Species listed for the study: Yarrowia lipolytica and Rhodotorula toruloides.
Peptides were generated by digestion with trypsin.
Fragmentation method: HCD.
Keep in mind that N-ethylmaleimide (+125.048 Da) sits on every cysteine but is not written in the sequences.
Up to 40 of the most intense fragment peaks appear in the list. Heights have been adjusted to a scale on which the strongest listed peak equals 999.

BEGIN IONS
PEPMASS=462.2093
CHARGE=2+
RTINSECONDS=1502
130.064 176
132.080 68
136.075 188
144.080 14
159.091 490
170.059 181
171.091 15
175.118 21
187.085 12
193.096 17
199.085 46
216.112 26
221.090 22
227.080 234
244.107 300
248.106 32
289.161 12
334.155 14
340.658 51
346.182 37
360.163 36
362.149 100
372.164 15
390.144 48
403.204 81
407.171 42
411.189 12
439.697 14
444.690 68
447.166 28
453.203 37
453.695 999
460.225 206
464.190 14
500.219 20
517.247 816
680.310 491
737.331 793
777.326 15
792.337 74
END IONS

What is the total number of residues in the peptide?
The peptide has 10 residues.

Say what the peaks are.
y(1)+ +R 175.12
y(3)+ +GG 289.16
y(4)+ +G 346.18
y(5)+ +G 403.20
y(6)+ +G 460.23
y(7)+ +G 517.25
y(8)+ +Y 680.31
y(8)++ 340.66
y(9)+ +G 737.33
b(2)+ +WG 244.11
b(3)+ +Y 407.17
b(4)+ +G 464.19
y(7)-NH3+ 500.22
a(2)+ 216.11
p-H2O++ 453.20
p-NH3++ 453.70
int. GY-CO 193.10
int. GY 221.09
immonium Y 136.08
immonium W 159.09

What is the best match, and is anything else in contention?
WGYGGGGGGR
How sure: 99%

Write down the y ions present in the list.
y1, y3, y4, y5, y6, y7, y8 and y9.